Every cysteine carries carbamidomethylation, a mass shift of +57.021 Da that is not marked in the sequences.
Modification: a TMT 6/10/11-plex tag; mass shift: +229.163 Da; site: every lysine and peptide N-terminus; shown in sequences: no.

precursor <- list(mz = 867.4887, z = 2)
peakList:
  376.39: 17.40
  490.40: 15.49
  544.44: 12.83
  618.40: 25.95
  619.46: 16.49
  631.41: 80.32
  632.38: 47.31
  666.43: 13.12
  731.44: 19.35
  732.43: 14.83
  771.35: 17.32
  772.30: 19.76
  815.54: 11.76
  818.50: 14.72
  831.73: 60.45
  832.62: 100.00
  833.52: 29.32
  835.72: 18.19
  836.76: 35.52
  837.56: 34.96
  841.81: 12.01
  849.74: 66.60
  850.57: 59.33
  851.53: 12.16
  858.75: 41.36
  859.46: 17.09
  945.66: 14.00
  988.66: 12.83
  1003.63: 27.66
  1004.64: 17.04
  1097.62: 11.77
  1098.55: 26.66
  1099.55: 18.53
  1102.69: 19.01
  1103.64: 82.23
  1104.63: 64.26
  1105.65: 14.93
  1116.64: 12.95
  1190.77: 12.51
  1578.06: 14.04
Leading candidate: SESVVSGLDSPAK
Certainty: very strong
Mods: only the fixed ones; Share of listed intensity explained: 38%
Explained peaks: y1 376.39 | y3 544.44 | y4 631.41 | y6 859.46 | y8 1003.63 | y9 1102.69 | b5 731.44 | b6 818.50 | b8 988.66 | b9 1103.64 | b10 1190.77 | parent-H2O^2 858.75 | y8 M+1 1004.64 | b9 M+1 1104.63

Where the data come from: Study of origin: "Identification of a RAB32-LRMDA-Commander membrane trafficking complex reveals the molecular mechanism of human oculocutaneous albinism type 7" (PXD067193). The biological material was derived from Homo sapiens. The sample: material: GFP-trap pulldown from cultured cells; treatment: GFP-trap pull-down; method: TMT 10plex, high-pH fractionated, SPS-MS3, Proteome Discoverer result file. The protease used was trypsin. Peptide fragmentation: CID. MS2 resolution: low (0.5 m/z tolerance).